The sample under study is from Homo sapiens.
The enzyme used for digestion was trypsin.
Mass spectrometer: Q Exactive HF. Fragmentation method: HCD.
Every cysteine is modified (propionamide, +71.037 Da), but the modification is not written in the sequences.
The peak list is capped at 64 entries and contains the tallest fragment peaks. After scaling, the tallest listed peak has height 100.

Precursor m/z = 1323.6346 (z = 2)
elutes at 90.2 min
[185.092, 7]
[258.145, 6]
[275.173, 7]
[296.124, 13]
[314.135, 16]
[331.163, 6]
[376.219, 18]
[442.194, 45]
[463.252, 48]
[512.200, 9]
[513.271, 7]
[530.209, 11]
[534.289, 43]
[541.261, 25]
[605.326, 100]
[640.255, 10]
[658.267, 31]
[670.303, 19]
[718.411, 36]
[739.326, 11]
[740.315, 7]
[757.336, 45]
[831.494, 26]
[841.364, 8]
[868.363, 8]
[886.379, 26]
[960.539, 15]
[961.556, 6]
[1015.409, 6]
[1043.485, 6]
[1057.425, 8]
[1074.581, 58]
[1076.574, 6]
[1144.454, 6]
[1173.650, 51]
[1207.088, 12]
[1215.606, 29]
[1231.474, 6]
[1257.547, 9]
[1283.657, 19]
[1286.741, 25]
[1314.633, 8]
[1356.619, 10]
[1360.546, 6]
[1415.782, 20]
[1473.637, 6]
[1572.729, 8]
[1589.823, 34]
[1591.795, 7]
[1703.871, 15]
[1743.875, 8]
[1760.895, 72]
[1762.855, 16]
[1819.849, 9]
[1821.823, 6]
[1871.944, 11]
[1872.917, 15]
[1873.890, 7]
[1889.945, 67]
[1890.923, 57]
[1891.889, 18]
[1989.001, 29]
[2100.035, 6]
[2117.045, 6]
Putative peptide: TDPSEQVEGNCEIVNELIAASTQK
Posterior probability: 99%
Monoisotopic mass: 2645.2490 Da
Bonds covered: 20 of 23
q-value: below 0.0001
Precursor neutral mass: 2645.255 Da
Residues whose order the peaks leave open: T1-D2, S4-E5, Q23-K24
Labelled peaks:
y_6+	605.326
y_16+	1760.895
y_17+	1889.945
y_10+	1074.581
y_11+	1173.650
y_4+	463.252
b_7+	757.336
internal-PSEQ	442.194
y_5+	534.289
y_7+	718.411
y_14+	1589.823
b_6+	658.267
y_22++	1215.606
y_18+	1989.001
b_8+	886.379
y_8+	831.494
internal-PSEQV	541.261
y_12+	1286.741
y_13+	1415.782
internal-PSEQVE	670.303
y_3+	376.219
b_3+	314.135
y_15+	1703.871
y_17-NH3+	1872.917
y_9+	960.539
b_3-H2O+	296.124
y_22-NH3++	1207.088
b_7-H2O+	739.326
y_17-H2O+	1871.944
b_5+	530.209
b_6-H2O+	640.255
b_5-H2O+	512.200
precursor-H2O++	1314.633
y_16-NH3+	1743.875
b_8-H2O+	868.363
b_7-NH3+	740.315
internal-PS	185.092
y_2+	275.173
internal-AAST	331.163
y_2-NH3+	258.145
b_12+	1360.546
b_13+	1473.637
b_11+	1231.474
y_19-NH3+	2100.035
y_19+	2117.045